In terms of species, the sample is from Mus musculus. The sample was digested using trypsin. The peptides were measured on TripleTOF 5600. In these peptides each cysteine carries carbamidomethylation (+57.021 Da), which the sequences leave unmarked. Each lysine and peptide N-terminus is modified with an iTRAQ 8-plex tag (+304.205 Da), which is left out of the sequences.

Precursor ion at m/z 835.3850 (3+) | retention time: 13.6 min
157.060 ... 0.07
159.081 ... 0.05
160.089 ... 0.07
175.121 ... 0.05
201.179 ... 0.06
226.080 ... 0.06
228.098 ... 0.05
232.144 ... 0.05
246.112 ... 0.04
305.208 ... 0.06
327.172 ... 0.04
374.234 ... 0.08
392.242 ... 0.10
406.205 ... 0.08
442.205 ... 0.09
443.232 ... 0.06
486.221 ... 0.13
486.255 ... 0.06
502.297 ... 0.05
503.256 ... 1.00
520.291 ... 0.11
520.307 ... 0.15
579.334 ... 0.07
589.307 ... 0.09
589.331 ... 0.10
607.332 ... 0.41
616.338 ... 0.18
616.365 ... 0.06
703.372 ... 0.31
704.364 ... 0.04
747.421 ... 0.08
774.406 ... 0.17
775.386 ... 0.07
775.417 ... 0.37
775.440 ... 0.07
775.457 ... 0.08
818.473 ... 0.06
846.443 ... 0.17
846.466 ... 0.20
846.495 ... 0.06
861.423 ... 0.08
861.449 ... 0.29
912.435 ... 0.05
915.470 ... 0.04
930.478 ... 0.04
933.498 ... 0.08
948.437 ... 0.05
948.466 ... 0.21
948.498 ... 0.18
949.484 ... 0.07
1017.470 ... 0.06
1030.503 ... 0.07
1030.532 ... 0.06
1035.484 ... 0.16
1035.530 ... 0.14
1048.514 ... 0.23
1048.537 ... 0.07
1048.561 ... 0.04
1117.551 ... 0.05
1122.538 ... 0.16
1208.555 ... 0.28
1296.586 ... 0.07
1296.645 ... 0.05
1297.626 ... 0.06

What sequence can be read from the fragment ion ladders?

The precursor's neutral mass is 2503.133 Da, given m/z 835.3850 and charge 3+.

Take water plus a proton (19.018) as the start and read the y series from the C-terminus:
y1 175.121: +156.103 = R
y2 232.144: +57.023 = G
y4 406.205: +174.061 = possibly S + S
y5 503.256: +97.051 = P
y6 616.338: +113.082 = L/I
y7 703.372: +87.034 = S
y8 774.406: +71.034 = A
y9 861.449: +87.043 = S
y10 948.466: +87.017 = S
y12 1122.538: +174.072 = possibly S + S
y14 1296.586: +174.048 = possibly S + S
Taking the last y ion from MH+ leaves 1207.55 = an unread stretch

Reading from the N-terminal end, the b series starts at a proton (1.007):
b1 392.242: +391.235 = S with the terminal +304.21
b2 520.307: +128.065 = Q
b3 607.332: +87.025 = S
b5 775.417: +168.085 = perhaps A + P (order unknown)
b6 846.466: +71.049 = A
b7 933.498: +87.032 = S
b8 1048.514: +115.016 = D
b9 1208.555: +160.041 = C(+57.02)

Partial sequence: SQS{168.085}ASDC{174.048}{174.072}SSASLP{174.061}GR. L is written for L/I.

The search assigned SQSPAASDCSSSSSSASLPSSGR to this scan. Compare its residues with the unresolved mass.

168.085: PA, 168.090 by calculation
174.048: SS, 174.064 by calculation
174.072: SS, 174.064 by calculation
174.061: SS, 174.064 by calculation
Its calculated mass is 2503.140 Da, and the precursor gives 2503.133.

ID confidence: 0.99
Assigned peaks: 503.26 (y5); 607.33 (b3); 775.42 (b5); 703.37 (y7); 861.45 (y9); 1208.56 (b9); 1048.51 (b8); 948.47 (y10); 846.47 (b6); 616.34 (y6); 774.41 (y8); 1122.54 (y12); 520.31 (b2); 589.33 (b3-H2O); 392.24 (b1); 406.21 (y4); 933.50 (b7); 579.33 (a3); 160.09 (y3 2+); 1030.50 (b8-H2O); 1296.59 (y14); 502.30 (b2-H2O); 175.12 (y1); 232.14 (y2); 930.48 (y10-H2O); 915.47 (b7-H2O)